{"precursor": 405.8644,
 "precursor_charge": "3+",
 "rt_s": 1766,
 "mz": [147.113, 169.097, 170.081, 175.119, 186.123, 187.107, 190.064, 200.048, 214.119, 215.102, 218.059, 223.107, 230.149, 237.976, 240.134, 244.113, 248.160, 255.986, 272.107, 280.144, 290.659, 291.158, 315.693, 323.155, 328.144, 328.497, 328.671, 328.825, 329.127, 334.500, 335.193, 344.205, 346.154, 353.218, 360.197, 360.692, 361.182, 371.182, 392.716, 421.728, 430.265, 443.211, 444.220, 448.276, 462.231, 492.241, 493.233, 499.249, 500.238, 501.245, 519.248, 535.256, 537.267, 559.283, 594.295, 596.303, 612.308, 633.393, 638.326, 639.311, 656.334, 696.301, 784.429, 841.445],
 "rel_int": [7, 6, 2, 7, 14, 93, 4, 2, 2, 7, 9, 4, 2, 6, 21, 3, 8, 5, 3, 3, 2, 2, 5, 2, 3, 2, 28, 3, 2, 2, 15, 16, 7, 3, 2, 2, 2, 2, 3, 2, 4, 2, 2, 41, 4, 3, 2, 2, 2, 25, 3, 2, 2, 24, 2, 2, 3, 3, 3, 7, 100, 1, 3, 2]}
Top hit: DVC[+57.0215]GKPPTE[+57.0215]R
Assignment confidence: fairly high, 90%
PTMs: carbamidomethylation on C3 and carbamidomethylation on E9; Molecular formula: C49H82N16O18S; Matched intensity: 64%; Bond coverage: 8 of 9; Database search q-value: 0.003; Precursor neutral mass: 1214.571 Da; Stretches of unproven order: D1-V2
Assignments:
- 175.119: y1
- 361.182: y2
- 462.231: y3
- 559.283: y4
- 280.144: y4^2
- 656.334: y5
- 328.671: y5^2
- 784.429: y6
- 392.716: y6^2
- 841.445: y7
- 501.245: y8^2
- 334.500: y8^3
- 215.102: b2
- 444.220: y3-H2O
- 223.107: y3-NH3^2
- 638.326: y5-H2O
- 639.311: y5-NH3
- 492.241: y8-H2O^2
- 187.107: a2
- 186.123: internal-GK
- 190.064: internal-C[+57.0215]G-CO
- 218.059: internal-C[+57.0215]G
- 346.154: internal-C[+57.0215]GK

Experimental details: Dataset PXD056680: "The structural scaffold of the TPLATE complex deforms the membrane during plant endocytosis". The sample under study is from Arabidopsis thaliana. Digestion: trypsin.